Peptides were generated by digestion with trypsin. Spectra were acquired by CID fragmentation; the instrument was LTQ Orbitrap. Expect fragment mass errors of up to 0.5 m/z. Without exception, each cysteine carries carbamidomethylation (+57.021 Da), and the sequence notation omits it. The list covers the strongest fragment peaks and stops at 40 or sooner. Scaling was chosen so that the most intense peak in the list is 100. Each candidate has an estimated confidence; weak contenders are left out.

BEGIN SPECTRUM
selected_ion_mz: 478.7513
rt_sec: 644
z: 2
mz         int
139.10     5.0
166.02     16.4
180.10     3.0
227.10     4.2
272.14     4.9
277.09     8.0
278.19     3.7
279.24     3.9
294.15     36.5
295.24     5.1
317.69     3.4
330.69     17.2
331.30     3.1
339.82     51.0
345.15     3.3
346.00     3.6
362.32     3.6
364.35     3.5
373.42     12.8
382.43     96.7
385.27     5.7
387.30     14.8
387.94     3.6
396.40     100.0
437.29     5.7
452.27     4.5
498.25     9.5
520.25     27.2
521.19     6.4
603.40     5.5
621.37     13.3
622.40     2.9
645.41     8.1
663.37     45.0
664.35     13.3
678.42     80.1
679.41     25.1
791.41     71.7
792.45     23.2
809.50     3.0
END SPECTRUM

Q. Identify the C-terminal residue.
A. It is phenylalanine (F).

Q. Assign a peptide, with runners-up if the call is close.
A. RHPETGLF
Posterior probability: 0.99

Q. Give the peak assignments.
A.
y1 +F: 166.02
y2 +L: 279.24
y4 +TG: 437.29
y6 +PE: 663.37
b2 +RH: 294.15
b4 +PE: 520.25
b5 +T: 621.37
b6 +G: 678.42
b6²⁺: 339.82
b7 +L: 791.41
b7²⁺: 396.40
y6-H2O: 645.41
b2-NH3: 277.09
b5-H2O: 603.40
b6-H2O²⁺: 330.69
b7-H2O²⁺: 387.30
b4 isotope: 521.19
b5 isotope: 622.40
y6 isotope: 664.35
b6 isotope: 679.41
b7 isotope: 792.45

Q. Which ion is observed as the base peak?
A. Identity of m/z 396.40: b7²⁺ - the first 7 residues (RHPETGL), charge 2+.

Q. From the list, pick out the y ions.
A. y1, y2, y4 and y6.

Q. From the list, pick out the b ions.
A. b2, b4, b5, b6 and b7.

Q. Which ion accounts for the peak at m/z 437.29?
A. m/z 437.29 = y4; the last 4 residues (TGLF), charge 1+.